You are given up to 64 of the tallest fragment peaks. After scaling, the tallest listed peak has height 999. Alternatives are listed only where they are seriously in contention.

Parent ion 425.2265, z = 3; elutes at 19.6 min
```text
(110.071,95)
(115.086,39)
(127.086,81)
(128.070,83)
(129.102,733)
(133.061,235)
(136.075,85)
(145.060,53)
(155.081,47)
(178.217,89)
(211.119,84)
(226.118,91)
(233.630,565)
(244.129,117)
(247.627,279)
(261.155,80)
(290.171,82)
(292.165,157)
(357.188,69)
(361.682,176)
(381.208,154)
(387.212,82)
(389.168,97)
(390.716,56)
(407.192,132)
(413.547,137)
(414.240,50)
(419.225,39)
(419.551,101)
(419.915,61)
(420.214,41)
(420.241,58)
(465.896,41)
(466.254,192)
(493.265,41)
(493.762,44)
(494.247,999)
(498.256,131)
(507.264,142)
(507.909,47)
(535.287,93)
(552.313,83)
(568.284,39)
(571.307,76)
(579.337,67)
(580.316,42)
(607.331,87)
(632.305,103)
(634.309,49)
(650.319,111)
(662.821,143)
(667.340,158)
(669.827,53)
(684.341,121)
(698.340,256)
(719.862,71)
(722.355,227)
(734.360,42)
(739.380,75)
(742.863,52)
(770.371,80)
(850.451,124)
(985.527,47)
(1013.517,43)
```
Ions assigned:
imm H: 110.071
y1+: 133.061
imm Y: 136.075
b2-NH3+: 211.119
y2-NH3+: 244.129
b4++: 247.627
y2+: 261.155
int. KY: 292.165
b3+: 357.188
b6++: 361.682
y6++: 390.716
y3-NH3+: 407.192
p-H2O+++: 419.225
p-NH3+++: 419.551
a4+: 466.254
b4+: 494.247
b8-H2O++: 498.256
b8++: 507.264
y4-NH3+: 535.287
y4+: 552.313
b9++: 571.307
a5+: 579.337
b5+: 607.331
y5-NH3+: 650.319
y5+: 667.340
b6+: 722.355
b7+: 850.451
a8+: 985.527
b8+: 1013.517
Shortlist:
1. AREHIDKYKN [99%]
Precursor error: +0.1 ppm
Matched intensity: 53%
Source protein: Medium-chain specific acyl-CoA dehydrogenase, mitochondrial (ACADM, P11310)
Protein positions: 412-421
Taxon: Homo sapiens
Precursor neutral mass: 1272.658 Da
Order taken from the database: A1-E3

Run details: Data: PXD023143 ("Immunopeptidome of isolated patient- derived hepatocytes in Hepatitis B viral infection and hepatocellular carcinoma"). Sample origin: Homo sapiens. Keep in mind that nobody digested this sample with a protease before measuring it. Fragment spectra were generated by HCD and measured on Orbitrap Fusion Lumos.